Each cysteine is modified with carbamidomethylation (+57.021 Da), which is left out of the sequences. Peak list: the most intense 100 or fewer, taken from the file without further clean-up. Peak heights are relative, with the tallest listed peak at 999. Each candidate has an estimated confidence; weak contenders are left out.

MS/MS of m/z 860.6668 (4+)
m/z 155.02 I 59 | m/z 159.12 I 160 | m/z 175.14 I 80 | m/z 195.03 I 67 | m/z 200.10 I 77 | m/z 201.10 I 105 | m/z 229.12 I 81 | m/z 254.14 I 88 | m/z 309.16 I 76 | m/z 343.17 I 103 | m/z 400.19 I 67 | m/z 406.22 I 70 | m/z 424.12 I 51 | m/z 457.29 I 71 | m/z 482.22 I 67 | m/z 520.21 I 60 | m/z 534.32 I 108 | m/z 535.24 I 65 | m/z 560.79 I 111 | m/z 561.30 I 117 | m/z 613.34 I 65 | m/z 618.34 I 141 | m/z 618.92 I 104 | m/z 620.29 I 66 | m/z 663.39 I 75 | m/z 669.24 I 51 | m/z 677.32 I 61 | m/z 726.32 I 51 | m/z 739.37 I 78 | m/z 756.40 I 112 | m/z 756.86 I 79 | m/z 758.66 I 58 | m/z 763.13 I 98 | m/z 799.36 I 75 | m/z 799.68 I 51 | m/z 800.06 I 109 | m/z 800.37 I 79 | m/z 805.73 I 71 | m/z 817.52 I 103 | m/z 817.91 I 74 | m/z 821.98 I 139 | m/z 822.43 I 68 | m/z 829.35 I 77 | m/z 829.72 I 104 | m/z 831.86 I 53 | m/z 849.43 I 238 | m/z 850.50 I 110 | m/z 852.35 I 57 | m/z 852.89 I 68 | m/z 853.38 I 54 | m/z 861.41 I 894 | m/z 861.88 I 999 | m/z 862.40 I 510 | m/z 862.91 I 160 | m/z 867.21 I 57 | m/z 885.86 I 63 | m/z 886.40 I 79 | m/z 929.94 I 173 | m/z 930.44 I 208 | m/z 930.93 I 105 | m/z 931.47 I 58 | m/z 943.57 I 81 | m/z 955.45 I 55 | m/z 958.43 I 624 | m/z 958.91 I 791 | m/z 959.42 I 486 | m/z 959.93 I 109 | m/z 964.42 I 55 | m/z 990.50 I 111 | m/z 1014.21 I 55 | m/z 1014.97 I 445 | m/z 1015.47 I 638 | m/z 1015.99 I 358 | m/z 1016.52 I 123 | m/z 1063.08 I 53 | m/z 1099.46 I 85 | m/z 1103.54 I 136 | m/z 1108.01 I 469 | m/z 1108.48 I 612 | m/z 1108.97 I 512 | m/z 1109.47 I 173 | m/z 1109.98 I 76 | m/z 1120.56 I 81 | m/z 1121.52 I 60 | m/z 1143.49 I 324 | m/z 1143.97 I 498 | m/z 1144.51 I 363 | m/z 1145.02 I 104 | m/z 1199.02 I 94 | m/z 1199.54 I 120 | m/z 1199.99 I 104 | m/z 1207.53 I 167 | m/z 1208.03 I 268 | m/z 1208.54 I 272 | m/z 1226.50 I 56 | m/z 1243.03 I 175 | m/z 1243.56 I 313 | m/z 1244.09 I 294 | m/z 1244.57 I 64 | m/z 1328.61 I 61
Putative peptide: VGPMNNGDGLAQAWLGHPIFEDRDGEELFVR
Probability: 99%
Formula: C152H227N43O47S
Precursor error: -1.0 ppm
Cleavages seen: 18 of 30
Fragment matches: 175.14: y1+, 534.32: y4+, 663.39: y5+, 849.43: y7+, 964.42: y8+, 1120.56: y9+, 560.79: y9++, 618.34: y10++, 756.40: y12++, 930.44: y15++, 958.91: y16++, 1015.47: y17++, 677.32: y17+++, 1108.48: y18++, 739.37: y18+++, 1143.97: y19++, 1208.03: y20++, 805.73: y20+++, 1243.56: y21++, 829.35: y21+++, 1328.61: y23++, 885.86: y23+++, 1063.08: y28+++, 254.14: b3+, 613.34: b6+, 955.45: b10+, 482.22: b5-NH3+, 1208.54: b13-NH3+, 763.13: b15++ or y19+++, 159.12: immonium W, 850.50: y7+ 13C, 1121.52: y9+ 13C

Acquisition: The sample material stems from Trichodesmium erythraeum IMS101. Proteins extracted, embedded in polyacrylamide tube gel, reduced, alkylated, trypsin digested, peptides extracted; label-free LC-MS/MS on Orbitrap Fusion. Proteins were digested with trypsin. Instrument | Orbitrap Fusion. Fragment m/z values are accurate only to about 0.5.